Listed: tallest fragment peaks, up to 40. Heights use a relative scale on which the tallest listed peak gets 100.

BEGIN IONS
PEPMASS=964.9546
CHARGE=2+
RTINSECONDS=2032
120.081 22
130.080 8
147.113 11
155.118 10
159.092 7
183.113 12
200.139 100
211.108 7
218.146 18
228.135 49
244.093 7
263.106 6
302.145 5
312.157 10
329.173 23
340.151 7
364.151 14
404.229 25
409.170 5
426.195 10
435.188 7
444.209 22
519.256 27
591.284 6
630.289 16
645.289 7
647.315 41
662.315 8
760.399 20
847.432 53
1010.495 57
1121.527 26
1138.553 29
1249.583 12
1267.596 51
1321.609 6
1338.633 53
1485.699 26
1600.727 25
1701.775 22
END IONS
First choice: NLTDFAEQYSIQDWAK
P(correct): 99%
Chemical formula: C87H125N21O29
Precursor error: -0.3 ppm
Bond coverage: 13 of 15
Protein: Apolipoprotein B-100 (APOB, P04114)
Protein positions: 2560-2575
Measured neutral mass: 1927.895 Da
Marked peaks: [(120.081, "Imm-F"), (147.113, "y1"), (159.092, "Imm-W"), (200.139, "a2"), (211.108, "b2-17"), (228.135, "b2"), (244.093, "int. QD"), (312.157, "b3-17"), (364.151, "int. TDF"), (404.229, "y3"), (426.195, "b4-18"), (435.188, "int. TDFA"), (444.209, "b4"), (519.256, "y4"), (630.289, "y5-17"), (645.289, "b6-17"), (647.315, "y5"), (662.315, "b6"), (760.399, "y6"), (847.432, "y7"), (1010.495, "y8"), (1121.527, "y9-17"), (1138.553, "y9"), (1249.583, "y10-18"), (1267.596, "y10"), (1321.609, "y11-17"), (1338.633, "y11"), (1485.699, "y12"), (1600.727, "y13"), (1701.775, "y14")]

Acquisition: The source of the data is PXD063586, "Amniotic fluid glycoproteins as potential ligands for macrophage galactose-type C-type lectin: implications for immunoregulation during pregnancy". Species: Homo sapiens. Sample conditions: material: amniotic fluid. The enzyme used for digestion was trypsin. The mass spectrometer was Orbitrap Exploris 480.